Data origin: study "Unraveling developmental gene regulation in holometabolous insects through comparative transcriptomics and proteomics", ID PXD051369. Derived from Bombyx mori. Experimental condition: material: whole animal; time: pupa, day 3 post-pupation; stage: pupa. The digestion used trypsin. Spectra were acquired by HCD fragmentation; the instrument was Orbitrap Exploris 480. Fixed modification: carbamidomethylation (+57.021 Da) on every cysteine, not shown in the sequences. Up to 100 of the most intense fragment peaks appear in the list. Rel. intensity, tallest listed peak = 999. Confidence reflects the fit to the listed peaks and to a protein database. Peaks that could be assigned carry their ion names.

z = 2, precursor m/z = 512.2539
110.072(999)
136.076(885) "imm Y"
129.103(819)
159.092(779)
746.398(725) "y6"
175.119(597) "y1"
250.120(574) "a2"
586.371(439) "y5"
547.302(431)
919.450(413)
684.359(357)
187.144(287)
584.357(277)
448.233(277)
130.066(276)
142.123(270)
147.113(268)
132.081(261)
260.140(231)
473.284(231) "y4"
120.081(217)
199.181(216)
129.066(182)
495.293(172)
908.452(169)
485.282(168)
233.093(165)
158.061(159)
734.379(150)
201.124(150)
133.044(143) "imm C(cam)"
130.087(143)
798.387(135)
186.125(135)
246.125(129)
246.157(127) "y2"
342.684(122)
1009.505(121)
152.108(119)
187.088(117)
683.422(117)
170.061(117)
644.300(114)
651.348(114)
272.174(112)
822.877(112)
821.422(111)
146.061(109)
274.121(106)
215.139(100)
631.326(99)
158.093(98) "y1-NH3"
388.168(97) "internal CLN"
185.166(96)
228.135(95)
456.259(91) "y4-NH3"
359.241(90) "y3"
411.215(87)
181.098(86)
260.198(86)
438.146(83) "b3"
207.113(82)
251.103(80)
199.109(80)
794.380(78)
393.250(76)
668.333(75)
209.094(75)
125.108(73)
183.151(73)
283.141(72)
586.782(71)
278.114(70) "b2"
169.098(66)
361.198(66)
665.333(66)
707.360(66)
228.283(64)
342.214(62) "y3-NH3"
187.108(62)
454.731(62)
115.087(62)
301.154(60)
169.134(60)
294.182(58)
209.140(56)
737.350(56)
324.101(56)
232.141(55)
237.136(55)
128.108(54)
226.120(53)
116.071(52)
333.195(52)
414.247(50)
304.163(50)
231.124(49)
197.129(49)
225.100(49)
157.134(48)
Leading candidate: NYCLNIAR
ID confidence: 90%
Close rivals: none found
Chemical formula: C43H70N14O13S
Theoretical neutral mass: 1022.4967 Da
Precursor error: -3.4 ppm
Backbone bonds with an ion: 6 of 7
Source protein: Division abnormally delayed protein (A0A8R2AKS2)
Location: 271-278
Measured neutral mass: 1022.493 Da
Order not shown by the fragments: N1-Y2
Likely also present: LTWGDGKDYTSHHVSWR, 4+, precursor 512.00. Ions: b2 (215.139), y2 (361.198), y3 (448.233), y4 (547.302), y5 (684.359), y6 (821.422), y7 (908.452), y8 (1009.505)